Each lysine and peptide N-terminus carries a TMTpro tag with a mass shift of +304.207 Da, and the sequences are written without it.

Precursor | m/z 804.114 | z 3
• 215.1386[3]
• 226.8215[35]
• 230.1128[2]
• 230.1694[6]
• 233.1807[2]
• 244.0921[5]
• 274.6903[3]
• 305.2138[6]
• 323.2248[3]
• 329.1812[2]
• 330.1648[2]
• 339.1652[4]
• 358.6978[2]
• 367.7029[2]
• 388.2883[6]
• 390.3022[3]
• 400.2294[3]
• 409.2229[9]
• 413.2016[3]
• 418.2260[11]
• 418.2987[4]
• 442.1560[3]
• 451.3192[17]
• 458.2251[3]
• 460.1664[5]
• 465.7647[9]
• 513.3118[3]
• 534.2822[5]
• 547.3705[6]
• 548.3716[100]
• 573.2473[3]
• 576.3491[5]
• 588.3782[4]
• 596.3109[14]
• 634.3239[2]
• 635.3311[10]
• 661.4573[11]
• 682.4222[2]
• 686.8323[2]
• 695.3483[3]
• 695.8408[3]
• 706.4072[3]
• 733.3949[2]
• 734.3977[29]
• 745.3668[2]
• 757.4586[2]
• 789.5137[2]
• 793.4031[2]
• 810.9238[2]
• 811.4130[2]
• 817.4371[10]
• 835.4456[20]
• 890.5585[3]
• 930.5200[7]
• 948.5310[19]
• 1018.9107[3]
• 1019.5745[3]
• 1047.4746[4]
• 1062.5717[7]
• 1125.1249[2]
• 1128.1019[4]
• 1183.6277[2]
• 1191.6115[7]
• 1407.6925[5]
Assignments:
451.3192 y(1) +K
548.3716 y(2) +P
274.6903 y(2)²⁺
661.4573 y(3) +I
789.5137 y(4) +Q
890.5585 y(5) +T
534.2822 b(3) +GGD
635.3311 b(4) +T
734.3977 b(5) +V
835.4456 b(6) +T
948.5310 b(7) +L
1062.5717 b(8) +N
1191.6115 b(9) +E
1407.6925 b(11) +TD
817.4371 b(6)-H2O
930.5200 b(7)-H2O
706.4072 a(5)
215.1386 internal TL
230.1128 internal TQ
244.0921 internal NE
329.1812 internal TLN
330.1648 internal TDL
458.2251 internal TLNE
460.1664 internal NETD
305.2138 whole tag
Best candidate: GGDTVTLNETDLTQIPK
Reliability: 99%
Modifications: only the fixed ones
Elemental formula: C92[13C]14H178N22[15N]4O36
Intensity explained: 61%
Cleavages seen: 13 of 16
Precursor neutral mass: 2409.320 Da

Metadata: Digested with trypsin. Source instrument: Orbitrap Fusion Lumos.